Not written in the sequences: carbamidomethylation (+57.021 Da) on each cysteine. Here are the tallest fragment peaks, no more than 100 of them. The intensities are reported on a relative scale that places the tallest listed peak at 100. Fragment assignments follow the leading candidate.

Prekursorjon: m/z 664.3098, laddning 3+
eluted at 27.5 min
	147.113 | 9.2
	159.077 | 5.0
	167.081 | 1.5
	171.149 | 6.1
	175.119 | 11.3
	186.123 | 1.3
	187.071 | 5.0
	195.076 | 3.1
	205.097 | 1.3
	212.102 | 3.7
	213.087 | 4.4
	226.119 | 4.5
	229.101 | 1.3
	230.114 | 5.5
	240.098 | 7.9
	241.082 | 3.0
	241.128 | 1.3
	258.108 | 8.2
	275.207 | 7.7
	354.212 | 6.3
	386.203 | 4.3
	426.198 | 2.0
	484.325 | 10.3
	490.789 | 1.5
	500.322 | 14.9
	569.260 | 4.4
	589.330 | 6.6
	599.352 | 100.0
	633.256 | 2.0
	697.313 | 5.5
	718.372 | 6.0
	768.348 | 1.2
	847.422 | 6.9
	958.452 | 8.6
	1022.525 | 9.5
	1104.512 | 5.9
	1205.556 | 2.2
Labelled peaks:
147.11 → y1 +K
589.33 → y5
718.37 → y6 +E
847.42 → y7 +E
1104.51 → y9 +EQ
1205.56 → y10 +T
258.11 → b2 +QE
386.20 → y3-H2O
958.45 → y8-NH3
240.10 → b2-H2O
241.08 → b2-NH3
569.26 → b6-NH3
697.31 → b7-H2O
768.35 → b8-H2O
230.11 → a2
Proposed peptide: QEIGTGEATEQEEGKEQK
Match probability: 90%
Formula: C80H131N23O36
Intensity explained: 30%
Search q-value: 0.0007

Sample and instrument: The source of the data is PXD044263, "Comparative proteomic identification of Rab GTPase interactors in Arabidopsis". The sample was obtained from Arabidopsis thaliana. Conditions of this sample: strain: Col-0; material: roots; treatment: naphthyl acetic acid; dose: 5 µM; time: 3 days after treatment (17 days growth); medium: 0.3x Murashige and Skoog, 1% sucrose, liquid; extract: anti-GFP co-immunoprecipitation of crosslinked microsomes. Protease: trypsin. Acquired on Q Exactive.